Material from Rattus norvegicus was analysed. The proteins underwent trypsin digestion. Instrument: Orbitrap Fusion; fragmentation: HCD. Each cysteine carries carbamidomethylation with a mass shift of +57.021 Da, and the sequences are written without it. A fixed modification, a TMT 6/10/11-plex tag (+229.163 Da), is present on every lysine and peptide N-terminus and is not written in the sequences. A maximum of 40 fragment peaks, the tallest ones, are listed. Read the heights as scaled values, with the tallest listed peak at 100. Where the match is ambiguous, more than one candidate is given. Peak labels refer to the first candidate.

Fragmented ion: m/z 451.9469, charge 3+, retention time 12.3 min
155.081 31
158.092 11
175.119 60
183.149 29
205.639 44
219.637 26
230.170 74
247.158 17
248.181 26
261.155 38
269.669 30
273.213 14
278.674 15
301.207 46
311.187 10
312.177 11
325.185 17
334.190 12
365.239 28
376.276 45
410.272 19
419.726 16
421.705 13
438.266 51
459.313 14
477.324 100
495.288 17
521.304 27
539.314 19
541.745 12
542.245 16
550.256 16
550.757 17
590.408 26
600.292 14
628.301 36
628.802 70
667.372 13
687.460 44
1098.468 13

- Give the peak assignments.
  b2 2+ 219.637, whole tag 230.170, b3-H2O 2+ 261.155, a1 273.213, b1 301.207, b4-H2O 2+ 325.185, b4 2+ 334.190, y1 376.276, a2 410.272, b2 438.266, y2-H2O 459.313, y2 477.324, b3-H2O 521.304, b3 539.314, y3 590.408, b4 667.372, y4 687.460

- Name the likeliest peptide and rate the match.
  AHTQPITK, confident, 99%

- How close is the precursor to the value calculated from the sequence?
  The mass error is +0.5 ppm, as the calculated m/z is 451.9467.

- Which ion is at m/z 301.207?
  Ion: b1. m/z: 301.207. Corresponds to the first residue (A), charge 1+.

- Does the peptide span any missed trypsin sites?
  The peptide contains none.